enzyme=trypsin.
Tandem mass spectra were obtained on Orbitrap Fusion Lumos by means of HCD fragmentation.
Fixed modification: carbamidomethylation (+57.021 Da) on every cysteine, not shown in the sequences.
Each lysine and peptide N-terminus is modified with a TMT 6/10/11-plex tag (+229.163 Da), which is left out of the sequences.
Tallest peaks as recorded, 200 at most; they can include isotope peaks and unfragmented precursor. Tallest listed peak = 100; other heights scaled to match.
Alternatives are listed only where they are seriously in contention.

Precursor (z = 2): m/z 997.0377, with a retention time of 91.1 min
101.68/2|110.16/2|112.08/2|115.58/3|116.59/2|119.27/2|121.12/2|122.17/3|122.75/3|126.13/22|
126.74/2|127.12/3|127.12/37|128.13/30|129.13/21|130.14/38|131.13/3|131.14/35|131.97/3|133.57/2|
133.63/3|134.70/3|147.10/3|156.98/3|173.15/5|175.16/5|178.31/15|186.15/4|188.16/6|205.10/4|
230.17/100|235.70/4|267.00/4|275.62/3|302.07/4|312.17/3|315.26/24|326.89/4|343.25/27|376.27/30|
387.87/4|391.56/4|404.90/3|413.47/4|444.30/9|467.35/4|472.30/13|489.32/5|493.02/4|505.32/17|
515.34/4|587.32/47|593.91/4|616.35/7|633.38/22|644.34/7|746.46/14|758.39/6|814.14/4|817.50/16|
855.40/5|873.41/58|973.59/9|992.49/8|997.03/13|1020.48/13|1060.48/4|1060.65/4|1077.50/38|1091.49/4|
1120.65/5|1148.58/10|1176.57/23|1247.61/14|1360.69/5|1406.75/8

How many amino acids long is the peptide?
A total of 14 residues.

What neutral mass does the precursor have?
1992.061 Da = 2 × (m/z − 1.00728).

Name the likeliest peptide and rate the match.
#1 IEDGNDFGVAIQEK, probability 0.99

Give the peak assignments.
126.13 (reporter) | 127.12 (reporter) | 127.12 (reporter) | 128.13 (reporter) | 129.13 (reporter) | 130.14 (reporter) | 131.13 (reporter) | 131.14 (reporter) | 205.10 (int FG) | 230.17 (tag ion) | 315.26 (a_1) | 343.25 (b_1) | 376.27 (y_1) | 444.30 (a_2) | 472.30 (b_2) | 505.32 (y_2) | 587.32 (b_3) | 616.35 (y_3-17) | 633.38 (y_3) | 644.34 (b_4) | 746.46 (y_4) | 758.39 (b_5) | 817.50 (y_5) | 855.40 (b_6-18) | 873.41 (b_6) | 973.59 (y_7) | 992.49 (a_7) | 997.03 (precursor(2+)) | 1020.48 (b_7) | 1060.48 (b_8-17) | 1077.50 (b_8) | 1120.65 (y_8) | 1148.58 (a_9) | 1176.57 (b_9) | 1247.61 (b_10) | 1360.69 (b_11) | 1406.75 (y_11)

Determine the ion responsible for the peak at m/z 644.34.
The ion at m/z 644.34 is b_4, corresponding to the first 4 residues (IEDG), charge 1+.

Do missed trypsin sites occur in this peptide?
No.

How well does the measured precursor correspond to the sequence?
Theoretical m/z = 997.0358, thus error = +1.9 ppm.